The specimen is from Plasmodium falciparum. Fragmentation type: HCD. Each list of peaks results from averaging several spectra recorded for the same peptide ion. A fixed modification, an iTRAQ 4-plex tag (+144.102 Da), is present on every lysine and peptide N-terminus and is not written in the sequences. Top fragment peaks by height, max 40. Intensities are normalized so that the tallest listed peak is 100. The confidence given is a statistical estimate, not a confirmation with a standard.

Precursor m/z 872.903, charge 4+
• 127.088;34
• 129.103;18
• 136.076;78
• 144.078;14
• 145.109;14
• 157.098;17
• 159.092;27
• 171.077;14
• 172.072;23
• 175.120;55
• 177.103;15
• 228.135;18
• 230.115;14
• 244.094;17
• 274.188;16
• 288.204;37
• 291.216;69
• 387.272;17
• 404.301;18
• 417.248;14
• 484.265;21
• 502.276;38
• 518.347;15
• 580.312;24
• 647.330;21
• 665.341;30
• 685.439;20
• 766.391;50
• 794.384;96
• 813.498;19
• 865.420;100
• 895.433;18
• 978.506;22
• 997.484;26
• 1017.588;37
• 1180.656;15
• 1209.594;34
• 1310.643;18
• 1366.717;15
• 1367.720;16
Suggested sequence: VNGSYEALSGGSTSEGFEDFTGGVTEWYELR 90%
Modifications: only the fixed ones
Molecular formula: C151[13C]3H222N37[15N]O55
Intensity explained: 66%
Residues the ladder does not order: V1-S4, S9-F20, G22-T25
Assigned peaks: 129.103: int GV-CO, 136.076: immonium Y, 144.078: int NG-CO, 145.109: intact tag, 157.098: int GV, 159.092: immonium W, 172.072: int NG, 175.120: y1, 288.204: y2, 417.248: y3, 484.265: b4-H2O, 502.276: b4, 580.312: y4, 647.330: b5-H2O, 665.341: b5, 766.391: y5, 794.384: b6, 865.420: b7, 895.433: y6, 978.506: b8, 1209.594: y10, 1310.643: y11